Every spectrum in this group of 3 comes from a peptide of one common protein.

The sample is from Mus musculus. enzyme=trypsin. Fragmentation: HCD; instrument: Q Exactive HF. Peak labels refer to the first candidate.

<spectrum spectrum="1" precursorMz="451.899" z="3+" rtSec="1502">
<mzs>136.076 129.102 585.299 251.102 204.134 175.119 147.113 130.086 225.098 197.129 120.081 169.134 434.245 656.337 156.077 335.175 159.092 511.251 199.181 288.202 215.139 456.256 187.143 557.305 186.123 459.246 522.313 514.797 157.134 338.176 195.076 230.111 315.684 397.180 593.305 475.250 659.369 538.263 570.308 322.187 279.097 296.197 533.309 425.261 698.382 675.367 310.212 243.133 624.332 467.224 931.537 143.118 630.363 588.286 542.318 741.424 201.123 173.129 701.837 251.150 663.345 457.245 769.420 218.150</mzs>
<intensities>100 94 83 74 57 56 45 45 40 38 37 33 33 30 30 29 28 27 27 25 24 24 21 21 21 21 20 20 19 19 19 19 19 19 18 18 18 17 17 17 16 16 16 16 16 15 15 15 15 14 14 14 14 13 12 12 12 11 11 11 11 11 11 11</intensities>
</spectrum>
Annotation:
y1 +K 147.113
y2 +G 204.134
y3 +M 335.175
y4 +V 434.245
y5 +V 533.309
y6 +P 630.363
y6(2+) 315.684
b2 +SH 225.098
b4 +LE 467.224
b5 +A 538.263
y1-H2O 129.102
y1-NH3 130.086
y2-H2O 186.123
int. PVV 296.197
Peptide call: SHLEAADPVVMGK (0.99)

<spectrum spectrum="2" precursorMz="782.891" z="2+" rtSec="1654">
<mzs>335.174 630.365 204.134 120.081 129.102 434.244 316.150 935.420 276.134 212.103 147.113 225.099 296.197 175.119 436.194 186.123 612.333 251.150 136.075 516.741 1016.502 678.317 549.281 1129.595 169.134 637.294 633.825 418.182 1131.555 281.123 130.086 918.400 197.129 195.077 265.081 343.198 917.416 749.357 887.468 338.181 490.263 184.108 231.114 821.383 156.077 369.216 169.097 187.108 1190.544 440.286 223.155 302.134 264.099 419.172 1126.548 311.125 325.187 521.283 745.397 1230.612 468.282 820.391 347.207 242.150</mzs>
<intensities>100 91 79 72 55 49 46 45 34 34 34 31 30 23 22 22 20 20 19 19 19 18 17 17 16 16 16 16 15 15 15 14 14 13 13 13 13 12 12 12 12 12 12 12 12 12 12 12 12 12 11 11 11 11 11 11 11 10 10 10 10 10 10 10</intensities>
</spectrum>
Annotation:
y1 +K 147.113
y2 +G 204.134
y3 +M 335.174
y4 +V 434.244
y6 +PV 630.365
y7 +D 745.397
y9 +AA 887.468
y10 +E 1016.502
y11 +L 1129.595
y12(2+) +H 633.825
b2 +NP 212.103
b4 +SH 436.194
b5 +L 549.281
b6 +E 678.317
b7 +A 749.357
b8 +A 820.391
b9 +D 935.420
b10(2+) +P 516.741
b11 +V 1131.555
b12 +V 1230.612
y1-H2O 129.102
y1-NH3 130.086
y2-H2O 186.123
y2-NH3 187.108
b2-NH3 195.077
b3-H2O 281.123
b4-H2O 418.182
b4-NH3 419.172
b9-H2O 917.416
b9-NH3 918.400
a2 184.108
a5 521.283
int. PV-CO 169.134
int. PV 197.129
int. HL-CO 223.155
int. SH 225.099
int. VM 231.114
int. HL 251.150
int. PVV 296.197
int. SHL 338.181
Peptide call: NPSHLEAADPVVMGK (0.99)

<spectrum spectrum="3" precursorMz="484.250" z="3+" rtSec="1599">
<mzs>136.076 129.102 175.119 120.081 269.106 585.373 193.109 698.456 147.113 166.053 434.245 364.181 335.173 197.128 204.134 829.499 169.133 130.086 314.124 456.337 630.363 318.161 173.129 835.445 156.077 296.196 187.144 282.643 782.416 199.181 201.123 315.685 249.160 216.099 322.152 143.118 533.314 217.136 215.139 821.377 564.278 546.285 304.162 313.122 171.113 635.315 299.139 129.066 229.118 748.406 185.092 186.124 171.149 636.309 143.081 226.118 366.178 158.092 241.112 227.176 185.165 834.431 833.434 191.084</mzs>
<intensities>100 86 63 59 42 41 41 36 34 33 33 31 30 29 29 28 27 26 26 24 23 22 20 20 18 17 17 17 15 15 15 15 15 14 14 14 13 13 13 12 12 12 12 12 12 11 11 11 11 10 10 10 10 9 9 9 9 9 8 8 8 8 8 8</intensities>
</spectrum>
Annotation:
y1 +K 147.113
y2 +G 204.134
y3 +M 335.173
y4 +V 434.245
y5 +V 533.314
y6 +P 630.363
y6(2+) 315.685
b2 +PS 185.092
b3 +H 322.152
b5 +LE 564.278
b5(2+) 282.643
b6 +A 635.315
b6(2+) 318.161
b8 +AD 821.377
y1-H2O 129.102
y1-NH3 130.086
y2-H2O 186.124
int. PVV 296.196
Peptide call: PSHLEAADPVVMGK (0.99)

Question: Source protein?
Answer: 2-oxoglutarate dehydrogenase complex component E1 (Ogdh, Q60597).

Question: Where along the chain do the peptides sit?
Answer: NPSHLEAADPVVMGK (373-387), PSHLEAADPVVMGK (374-387), SHLEAADPVVMGK (375-387).

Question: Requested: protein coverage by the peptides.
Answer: The sequence coverage is 15 of 1023 residues, equal to 1%.